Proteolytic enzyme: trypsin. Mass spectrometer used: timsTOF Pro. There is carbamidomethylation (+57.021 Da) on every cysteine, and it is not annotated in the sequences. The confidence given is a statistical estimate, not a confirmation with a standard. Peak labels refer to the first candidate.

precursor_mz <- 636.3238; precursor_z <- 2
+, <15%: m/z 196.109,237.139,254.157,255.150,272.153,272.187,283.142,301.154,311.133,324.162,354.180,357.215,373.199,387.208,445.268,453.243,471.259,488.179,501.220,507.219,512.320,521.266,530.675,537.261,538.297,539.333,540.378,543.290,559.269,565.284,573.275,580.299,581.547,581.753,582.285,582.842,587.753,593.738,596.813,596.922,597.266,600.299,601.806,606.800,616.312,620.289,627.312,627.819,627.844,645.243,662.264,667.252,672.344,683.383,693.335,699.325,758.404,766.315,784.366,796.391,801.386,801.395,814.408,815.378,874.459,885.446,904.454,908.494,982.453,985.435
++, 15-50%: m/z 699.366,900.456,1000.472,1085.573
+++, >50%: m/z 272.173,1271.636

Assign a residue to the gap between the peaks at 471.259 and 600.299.
Difference 129.040, in line with glutamate (E) (residue mass 129.043).

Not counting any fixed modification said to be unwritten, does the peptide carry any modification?
No, none.

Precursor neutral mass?
The expression (m/z − 1.00728) × 2 evaluates to 1270.633 Da.

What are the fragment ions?
272.173	y2+
573.275	y4+
672.344	y5+
801.386	y6+
900.456	y7+
1085.573	y9+
543.290	y9++
471.259	b5+
600.299	b6+
699.366	b7+
885.446	b8+
1000.472	b9+
784.366	y6-NH3+
354.180	b4-H2O+
453.243	b5-H2O+
582.285	b6-H2O+
982.453	b9-H2O+
627.312	prec-H2O++
1271.636	prec+
357.215	internal KVE
627.819	prec-H2O++ M+1

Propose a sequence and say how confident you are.
ADGKVEVWDPR - firm

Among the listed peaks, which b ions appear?
b5, b6, b7, b8 and b9.

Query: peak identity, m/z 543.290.
Identity of m/z 543.290: y9++ - the last 9 residues (GKVEVWDPR), charge 2+.